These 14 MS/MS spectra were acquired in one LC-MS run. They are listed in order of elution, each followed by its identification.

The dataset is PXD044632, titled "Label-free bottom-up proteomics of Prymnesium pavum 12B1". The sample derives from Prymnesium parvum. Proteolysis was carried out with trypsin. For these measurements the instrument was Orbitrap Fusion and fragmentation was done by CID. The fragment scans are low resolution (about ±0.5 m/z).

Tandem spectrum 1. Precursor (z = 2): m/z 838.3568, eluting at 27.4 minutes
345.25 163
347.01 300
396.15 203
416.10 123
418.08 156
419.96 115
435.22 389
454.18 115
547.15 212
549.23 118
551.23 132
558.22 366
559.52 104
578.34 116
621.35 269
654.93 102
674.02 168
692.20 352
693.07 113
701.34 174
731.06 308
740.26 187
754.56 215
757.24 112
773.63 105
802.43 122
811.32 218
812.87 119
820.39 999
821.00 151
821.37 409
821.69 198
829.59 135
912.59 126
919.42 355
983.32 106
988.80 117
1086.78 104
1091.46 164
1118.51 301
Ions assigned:
547.15	y5
919.42	y9
1118.51	y11
731.06	y14++
345.25	b3
558.22	b5
757.24	b7
740.26	b7-NH3
811.32	b8-NH3
829.59	p-H2O++
Candidate peptides:
* SQENVQAADADDGEAR (90%)
Calculated monoisotopic mass: 1674.7081 Da
Taxon: Prymnesium parvum
Neutral mass: 1674.699 Da
Stretches of unproven order: S1-Q2, N4-V5, Q6-A7, A8-D11, D12-R16

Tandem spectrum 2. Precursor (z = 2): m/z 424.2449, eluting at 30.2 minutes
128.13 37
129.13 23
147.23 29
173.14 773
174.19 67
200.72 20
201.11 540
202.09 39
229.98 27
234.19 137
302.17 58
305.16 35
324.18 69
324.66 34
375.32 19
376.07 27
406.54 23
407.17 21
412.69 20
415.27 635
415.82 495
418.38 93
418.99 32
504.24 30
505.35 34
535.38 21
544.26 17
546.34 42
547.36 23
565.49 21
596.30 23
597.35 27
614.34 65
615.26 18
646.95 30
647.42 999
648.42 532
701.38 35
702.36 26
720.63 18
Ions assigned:
147.23	y1
234.19	y2
305.16	y3
418.38	y4
546.34	y5
647.42	y6
324.18	y6++
201.11	b2
302.17	b3
614.34	b6
701.38	b7
596.30	b6-H2O
597.35	b6-NH3
173.14	a2
415.27	p-H2O++
615.26	b6 isotope
648.42	y6 isotope
Candidate peptides:
* SITQLASK (99%)
Calculated monoisotopic mass: 846.4811 Da
Taxon: Prymnesium parvum
Neutral mass: 846.475 Da
Stretches of unproven order: S1-I2

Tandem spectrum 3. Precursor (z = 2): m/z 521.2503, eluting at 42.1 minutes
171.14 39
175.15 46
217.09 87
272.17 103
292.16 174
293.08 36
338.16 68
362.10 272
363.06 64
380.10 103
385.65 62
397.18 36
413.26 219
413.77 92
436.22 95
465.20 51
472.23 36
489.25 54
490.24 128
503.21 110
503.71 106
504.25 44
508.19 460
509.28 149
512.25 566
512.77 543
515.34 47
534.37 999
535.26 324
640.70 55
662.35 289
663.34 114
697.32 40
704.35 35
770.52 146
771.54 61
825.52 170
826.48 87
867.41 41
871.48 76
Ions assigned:
175.15	y1
338.16	y2
534.37	y4
662.35	y5
825.52	y6
413.26	y6++
217.09	b2
380.10	b3
508.19	b4
704.35	b6
867.41	b7
362.10	b3-H2O
490.24	b4-H2O
512.25	p-H2O++
509.28	b4 isotope
535.26	y4 isotope
663.34	y5 isotope
826.48	y6 isotope
Candidate peptides:
* DTYQPVYR (99%)
Calculated monoisotopic mass: 1040.4927 Da
Taxon: Prymnesium parvum
Neutral mass: 1040.486 Da
Stretches of unproven order: D1-T2, P5-V6

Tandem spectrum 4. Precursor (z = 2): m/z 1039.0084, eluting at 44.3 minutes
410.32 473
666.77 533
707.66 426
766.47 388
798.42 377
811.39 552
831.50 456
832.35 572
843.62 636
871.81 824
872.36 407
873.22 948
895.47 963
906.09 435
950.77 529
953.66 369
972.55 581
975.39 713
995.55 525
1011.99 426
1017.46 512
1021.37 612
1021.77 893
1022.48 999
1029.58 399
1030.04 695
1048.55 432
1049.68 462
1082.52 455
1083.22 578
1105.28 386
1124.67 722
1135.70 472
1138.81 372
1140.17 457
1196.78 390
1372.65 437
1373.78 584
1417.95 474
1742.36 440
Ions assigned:
798.42	y8
895.47	y9
1124.67	y11
666.77	y13++
832.35	y16++
1030.04	p-H2O++
Candidate peptides:
* [Acetyl]-ATAGAPYAHATQPHTVAASGR (90%)
Calculated monoisotopic mass: 2076.0137 Da
Taxon: Prymnesium parvum
Neutral mass: 2076.002 Da
Stretches of unproven order: A1-A5, P6-A8, H9-A10, T11-Q12, H14-R21

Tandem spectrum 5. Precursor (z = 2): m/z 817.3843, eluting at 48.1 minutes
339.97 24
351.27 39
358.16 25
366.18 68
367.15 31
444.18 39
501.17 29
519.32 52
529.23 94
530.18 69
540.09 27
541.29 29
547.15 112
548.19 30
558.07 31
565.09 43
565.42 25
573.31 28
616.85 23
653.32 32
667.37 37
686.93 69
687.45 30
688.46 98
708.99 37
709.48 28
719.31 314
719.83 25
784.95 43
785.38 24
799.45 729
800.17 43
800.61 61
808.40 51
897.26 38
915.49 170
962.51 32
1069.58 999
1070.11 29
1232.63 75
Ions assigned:
1069.58	y11
1232.63	y12
616.85	y12++
667.37	y13++
547.15	b5-H2O
799.45	b8-NH3
719.31	b7 or y7
915.49	y9 or b9
808.40	p-H2O++
Candidate peptides:
* ENGTYPGPVPGETSTK (90%)
Calculated monoisotopic mass: 1632.7631 Da
Taxon: Prymnesium parvum
Neutral mass: 1632.754 Da
Stretches of unproven order: E1-G3, P6-K16

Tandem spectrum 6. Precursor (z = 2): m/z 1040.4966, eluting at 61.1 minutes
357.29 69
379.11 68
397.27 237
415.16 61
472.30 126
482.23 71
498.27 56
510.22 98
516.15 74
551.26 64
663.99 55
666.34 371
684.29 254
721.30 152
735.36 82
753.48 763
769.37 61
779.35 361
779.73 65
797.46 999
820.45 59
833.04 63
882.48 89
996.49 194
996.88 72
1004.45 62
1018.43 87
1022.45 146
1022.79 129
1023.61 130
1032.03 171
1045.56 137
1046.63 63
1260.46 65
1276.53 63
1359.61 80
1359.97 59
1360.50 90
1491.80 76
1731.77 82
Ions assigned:
551.26	y5
721.30	y7
820.45	y8
1045.56	y10
1276.53	y12
1491.80	y14
1260.46	b11
1359.61	b12
1731.77	b16
1018.43	b9-NH3
1046.63	y10 isotope
Candidate peptides:
* KFNQASQC[Carbamidomethyl]APQVGLSDMAK (90%)
Calculated monoisotopic mass: 2078.9877 Da
Taxon: Prymnesium parvum
Neutral mass: 2078.979 Da
Stretches of unproven order: K1-A5, S6-Q7, C8-A9, P10-Q11, G13-L14, S15-D16, M17-K19

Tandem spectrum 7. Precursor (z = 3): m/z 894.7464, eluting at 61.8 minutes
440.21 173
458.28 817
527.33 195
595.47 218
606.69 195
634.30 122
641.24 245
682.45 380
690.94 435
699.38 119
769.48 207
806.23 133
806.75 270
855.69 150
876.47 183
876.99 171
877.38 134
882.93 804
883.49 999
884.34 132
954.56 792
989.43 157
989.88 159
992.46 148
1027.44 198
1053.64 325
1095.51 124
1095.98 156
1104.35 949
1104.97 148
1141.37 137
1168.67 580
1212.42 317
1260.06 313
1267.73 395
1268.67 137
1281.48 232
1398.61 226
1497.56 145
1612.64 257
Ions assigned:
458.28	y4
595.47	y5
682.45	y6
769.48	y7
883.49	y8
954.56	y9
1053.64	y10
527.33	y10++
1168.67	y11
1267.73	y12
634.30	y12++
855.69	y17++
989.88	y19++
1212.42	b24++
1027.44	b10-NH3
1398.61	b14-NH3
699.38	b14-H2O++
884.34	y8 isotope
Candidate peptides:
* QGSSETDHMANASVVDVANSSHPTLK (99%)
Calculated monoisotopic mass: 2681.2351 Da
Taxon: Prymnesium parvum
Neutral mass: 2681.217 Da
Stretches of unproven order: Q1-D7, H8-M9, A10-V14, P23-T24, L25-K26

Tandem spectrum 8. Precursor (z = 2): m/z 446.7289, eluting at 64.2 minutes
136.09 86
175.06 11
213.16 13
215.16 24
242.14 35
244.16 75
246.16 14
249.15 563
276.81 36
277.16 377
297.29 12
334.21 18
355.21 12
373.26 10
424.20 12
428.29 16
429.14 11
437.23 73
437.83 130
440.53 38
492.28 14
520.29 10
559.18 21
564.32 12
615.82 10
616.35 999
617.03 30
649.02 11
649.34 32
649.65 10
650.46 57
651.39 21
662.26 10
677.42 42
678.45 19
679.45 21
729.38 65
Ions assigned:
244.16	y2
559.18	y4
616.35	y5
729.38	y6
277.16	b2
520.29	b4
649.34	b5
249.15	a2
437.83	p-H2O++
Candidate peptides:
* YLGWEPK (99%)
Calculated monoisotopic mass: 891.4491 Da
Taxon: Prymnesium parvum
Neutral mass: 891.443 Da
Stretches of unproven order: P6-K7

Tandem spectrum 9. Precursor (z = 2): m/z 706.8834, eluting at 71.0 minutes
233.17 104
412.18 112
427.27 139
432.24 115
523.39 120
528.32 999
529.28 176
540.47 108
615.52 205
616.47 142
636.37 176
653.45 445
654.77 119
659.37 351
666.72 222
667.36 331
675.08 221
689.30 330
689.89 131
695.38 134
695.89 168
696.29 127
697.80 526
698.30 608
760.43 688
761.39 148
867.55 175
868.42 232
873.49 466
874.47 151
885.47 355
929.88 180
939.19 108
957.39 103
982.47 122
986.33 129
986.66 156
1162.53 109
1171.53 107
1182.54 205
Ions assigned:
528.32	y4
659.37	y5
760.43	y6
873.49	y7
986.66	y8
1171.53	y10
427.27	b4
540.47	b5
653.45	b6
885.47	b8
982.47	b9
523.39	b5-NH3
636.37	b6-NH3
867.55	b8-H2O
868.42	b8-NH3
698.30	p-H2O++
529.28	y4 isotope
761.39	y6 isotope
874.47	y7 isotope
Candidate peptides:
* LQNALITMPQQR (99%)
Calculated monoisotopic mass: 1411.7606 Da
Taxon: Prymnesium parvum
Neutral mass: 1411.752 Da
Stretches of unproven order: L1-Q2, N3-A4, Q10-R12

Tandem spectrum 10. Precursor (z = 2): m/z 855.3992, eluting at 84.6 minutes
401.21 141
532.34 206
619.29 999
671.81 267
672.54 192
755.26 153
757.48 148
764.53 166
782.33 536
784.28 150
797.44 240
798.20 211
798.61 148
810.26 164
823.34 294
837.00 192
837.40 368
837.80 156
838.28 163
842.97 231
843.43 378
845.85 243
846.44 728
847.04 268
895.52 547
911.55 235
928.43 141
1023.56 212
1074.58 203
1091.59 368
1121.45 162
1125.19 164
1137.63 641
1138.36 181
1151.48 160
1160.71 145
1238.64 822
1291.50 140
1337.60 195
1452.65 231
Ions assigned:
532.34	y4
619.29	y5
782.33	y6
895.52	y7
1023.56	y8
1137.63	y9
1238.64	y10
1337.60	y11
1452.65	y12
928.43	b9
1091.59	b10
401.21	y3-H2O
797.44	b8-H2O
911.55	b9-NH3
1074.58	b10-NH3
846.44	p-H2O++
Candidate peptides:
* AGEDVTNQLYSLEDR (99%)
Calculated monoisotopic mass: 1708.7904 Da
Taxon: Prymnesium parvum
Neutral mass: 1708.784 Da
Stretches of unproven order: A1-E3, L12-R15

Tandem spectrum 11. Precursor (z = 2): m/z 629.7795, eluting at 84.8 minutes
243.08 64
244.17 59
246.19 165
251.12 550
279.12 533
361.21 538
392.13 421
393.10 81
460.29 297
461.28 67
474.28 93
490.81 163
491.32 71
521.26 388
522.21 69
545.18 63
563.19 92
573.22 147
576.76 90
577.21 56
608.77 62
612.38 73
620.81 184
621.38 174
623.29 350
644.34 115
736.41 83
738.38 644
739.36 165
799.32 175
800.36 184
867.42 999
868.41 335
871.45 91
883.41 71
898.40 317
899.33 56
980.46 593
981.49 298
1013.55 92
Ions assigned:
246.19	y2
361.21	y3
460.29	y4
623.29	y5
738.38	y6
867.42	y7
980.46	y8
490.81	y8++
279.12	b2
392.13	b3
521.26	b4
799.32	b6
898.40	b7
1013.55	b8
251.12	a2
620.81	p-H2O++
393.10	b3 isotope
461.28	y4 isotope
522.21	b4 isotope
739.36	y6 isotope
868.41	y7 isotope
899.33	b7 isotope
981.49	y8 isotope
Candidate peptides:
* DYLEDYVDAR (99%)
Calculated monoisotopic mass: 1257.5513 Da
Taxon: Prymnesium parvum
Neutral mass: 1257.544 Da
Stretches of unproven order: D1-Y2, A9-R10

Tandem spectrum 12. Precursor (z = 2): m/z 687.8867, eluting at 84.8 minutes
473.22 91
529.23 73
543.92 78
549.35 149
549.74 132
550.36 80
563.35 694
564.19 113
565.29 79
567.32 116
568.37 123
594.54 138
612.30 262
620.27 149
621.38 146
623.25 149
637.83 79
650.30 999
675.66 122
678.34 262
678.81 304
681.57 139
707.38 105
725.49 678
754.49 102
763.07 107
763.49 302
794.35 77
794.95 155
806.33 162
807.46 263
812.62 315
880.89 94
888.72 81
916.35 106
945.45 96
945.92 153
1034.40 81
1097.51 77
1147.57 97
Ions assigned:
563.35	y4
650.30	y5
763.49	y6
1147.57	y10
612.30	b7
725.49	b8
812.62	b9
707.38	b8-H2O
794.35	b9-H2O
678.81	p-H2O++
564.19	y4 isotope
Candidate peptides:
* GAVVATLLSPQYR (90%)
Calculated monoisotopic mass: 1373.7667 Da
Taxon: Prymnesium parvum
Neutral mass: 1373.759 Da
Stretches of unproven order: G1-V3, V4-L7, P10-R13

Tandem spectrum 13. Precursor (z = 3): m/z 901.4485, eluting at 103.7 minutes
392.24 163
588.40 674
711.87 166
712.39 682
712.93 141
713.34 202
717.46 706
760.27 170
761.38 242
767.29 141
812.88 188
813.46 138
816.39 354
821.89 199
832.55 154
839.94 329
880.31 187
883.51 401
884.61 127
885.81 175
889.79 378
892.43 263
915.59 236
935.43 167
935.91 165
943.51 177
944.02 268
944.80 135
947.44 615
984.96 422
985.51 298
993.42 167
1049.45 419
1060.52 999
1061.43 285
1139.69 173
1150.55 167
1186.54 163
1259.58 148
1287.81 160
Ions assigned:
761.38	y7
832.55	y8
947.44	y9
1060.52	y10
1287.81	y12
816.39	y16++
880.31	y17++
943.51	b9
1186.54	b11
821.89	b16++
935.91	b18++
812.88	b16-H2O++
1061.43	y10 isotope
Candidate peptides:
* TKDVGPTMLQDGTANIIDAC[Carbamidomethyl]LANGVK (90%)
Calculated monoisotopic mass: 2701.3415 Da
Taxon: Prymnesium parvum
Neutral mass: 2701.324 Da
Stretches of unproven order: T1-L9, G12-A14, N15-I16, C20-K26

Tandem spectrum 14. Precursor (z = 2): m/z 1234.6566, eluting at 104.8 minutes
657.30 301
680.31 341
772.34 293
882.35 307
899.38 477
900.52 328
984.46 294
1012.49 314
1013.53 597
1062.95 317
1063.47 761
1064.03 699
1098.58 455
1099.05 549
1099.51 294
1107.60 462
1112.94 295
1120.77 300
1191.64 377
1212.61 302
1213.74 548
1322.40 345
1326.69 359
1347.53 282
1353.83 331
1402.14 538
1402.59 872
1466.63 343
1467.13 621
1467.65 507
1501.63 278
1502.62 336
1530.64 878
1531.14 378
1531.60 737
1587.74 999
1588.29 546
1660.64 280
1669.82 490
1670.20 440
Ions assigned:
1107.60	y13
1353.83	y15
1063.47	y22++
1098.58	b10-NH3
Candidate peptides:
* VKDFLDNPDAFVAVAGPAVVAAPGK (90%)
Calculated monoisotopic mass: 2467.3111 Da
Taxon: Prymnesium parvum
Neutral mass: 2467.299 Da
Stretches of unproven order: V1-D3, F4-A10, F11-V12, A13-K25